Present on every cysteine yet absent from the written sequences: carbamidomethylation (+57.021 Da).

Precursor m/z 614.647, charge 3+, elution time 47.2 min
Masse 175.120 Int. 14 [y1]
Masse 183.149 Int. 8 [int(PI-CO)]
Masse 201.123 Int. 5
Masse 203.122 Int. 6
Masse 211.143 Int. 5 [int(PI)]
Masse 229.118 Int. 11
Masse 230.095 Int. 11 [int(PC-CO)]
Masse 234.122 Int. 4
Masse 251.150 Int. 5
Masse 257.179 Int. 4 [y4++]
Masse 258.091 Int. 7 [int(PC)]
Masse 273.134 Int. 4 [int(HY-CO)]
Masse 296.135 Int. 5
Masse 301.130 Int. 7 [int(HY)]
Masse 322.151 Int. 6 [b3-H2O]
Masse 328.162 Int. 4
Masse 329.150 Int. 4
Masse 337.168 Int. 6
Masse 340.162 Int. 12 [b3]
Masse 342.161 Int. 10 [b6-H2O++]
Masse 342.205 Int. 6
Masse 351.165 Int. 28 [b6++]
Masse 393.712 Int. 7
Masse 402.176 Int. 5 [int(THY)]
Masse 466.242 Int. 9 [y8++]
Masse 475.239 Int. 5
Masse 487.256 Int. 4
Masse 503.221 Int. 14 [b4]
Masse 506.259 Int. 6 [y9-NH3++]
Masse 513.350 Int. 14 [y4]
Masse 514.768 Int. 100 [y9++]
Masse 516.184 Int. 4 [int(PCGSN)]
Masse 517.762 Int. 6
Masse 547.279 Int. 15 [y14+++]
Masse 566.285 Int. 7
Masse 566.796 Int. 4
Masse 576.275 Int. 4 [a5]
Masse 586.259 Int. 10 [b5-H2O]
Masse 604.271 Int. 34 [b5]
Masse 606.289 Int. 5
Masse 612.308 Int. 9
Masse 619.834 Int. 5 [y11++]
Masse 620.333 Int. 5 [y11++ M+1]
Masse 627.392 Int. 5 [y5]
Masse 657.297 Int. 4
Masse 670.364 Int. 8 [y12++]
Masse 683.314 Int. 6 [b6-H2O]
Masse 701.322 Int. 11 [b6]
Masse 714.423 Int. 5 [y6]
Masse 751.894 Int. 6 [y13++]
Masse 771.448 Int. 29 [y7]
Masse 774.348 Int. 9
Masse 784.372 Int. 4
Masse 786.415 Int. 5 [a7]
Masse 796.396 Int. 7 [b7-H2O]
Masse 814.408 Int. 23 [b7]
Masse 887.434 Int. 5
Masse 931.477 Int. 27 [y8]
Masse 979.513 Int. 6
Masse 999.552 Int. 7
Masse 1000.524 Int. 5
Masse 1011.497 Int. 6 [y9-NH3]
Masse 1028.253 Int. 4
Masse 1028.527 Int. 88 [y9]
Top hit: TTHYTPIPCGSNPLKR - 0.99
Formula: C80H128N24O24S
Theoretical neutral mass: 1840.9254 Da
Matched intensity: 79%
Measured neutral mass: 1840.919 Da
Residues whose order the peaks leave open: P13-K15

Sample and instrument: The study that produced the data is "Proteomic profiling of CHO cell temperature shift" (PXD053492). Material from Cricetulus griseus was analysed. Sample conditions: strain: CHO-K1 (monoclonal antibody producing); material: cells; medium: SFM-II; treatment: 37 °C (no shift). Protease: trypsin. Measured on Orbitrap Eclipse (HCD).